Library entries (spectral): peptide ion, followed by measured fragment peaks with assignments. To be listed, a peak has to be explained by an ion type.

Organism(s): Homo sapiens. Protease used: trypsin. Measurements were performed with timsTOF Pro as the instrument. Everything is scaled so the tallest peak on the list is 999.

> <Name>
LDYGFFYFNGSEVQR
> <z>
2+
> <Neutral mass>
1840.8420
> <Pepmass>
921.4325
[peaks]
mz: 531.288, rel: 387, id: y4
mz: 596.266, rel: 261, id: b5
mz: 675.347, rel: 743, id: y6
mz: 697.338, rel: 286, id: y11++
mz: 789.382, rel: 776, id: y7
mz: 936.451, rel: 483, id: y8
mz: 1099.515, rel: 999, id: y9
mz: 1228.593, rel: 263, id: y10-H2O
mz: 1246.574, rel: 415, id: y10
//
Conf.: confident

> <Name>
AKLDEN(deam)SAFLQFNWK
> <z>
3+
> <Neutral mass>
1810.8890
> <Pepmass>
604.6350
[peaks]
mz: 415.700, rel: 83, id: b8++
mz: 428.254, rel: 137, id: b4
mz: 594.304, rel: 586, id: y4
mz: 672.317, rel: 111, id: b6
mz: 705.333, rel: 420, id: y5-NH3
mz: 722.364, rel: 999, id: y5
mz: 741.340, rel: 242, id: b7-H2O
mz: 759.349, rel: 308, id: b7
mz: 812.392, rel: 126, id: b8-H2O
mz: 830.392, rel: 853, id: b8
mz: 835.445, rel: 874, id: y6
mz: 949.467, rel: 87, id: a9
mz: 977.459, rel: 770, id: b9
mz: 982.514, rel: 119, id: y7
mz: 983.518, rel: 133, id: y7 13C
mz: 1090.528, rel: 88, id: b10
//
Conf.: probable

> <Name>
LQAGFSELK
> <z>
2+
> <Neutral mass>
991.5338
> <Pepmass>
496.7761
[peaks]
mz: 260.198, rel: 140, id: y2
mz: 371.224, rel: 52, id: y3-H2O
mz: 421.174, rel: 110, id: int GFSE
mz: 431.234, rel: 66, id: y8-H2O++
mz: 440.228, rel: 44, id: y8++
mz: 476.272, rel: 380, id: y4
mz: 623.345, rel: 113, id: y5
mz: 680.360, rel: 347, id: y6
mz: 751.396, rel: 999, id: y7
mz: 862.427, rel: 375, id: y8-NH3
mz: 879.451, rel: 79, id: y8
//
Conf.: confident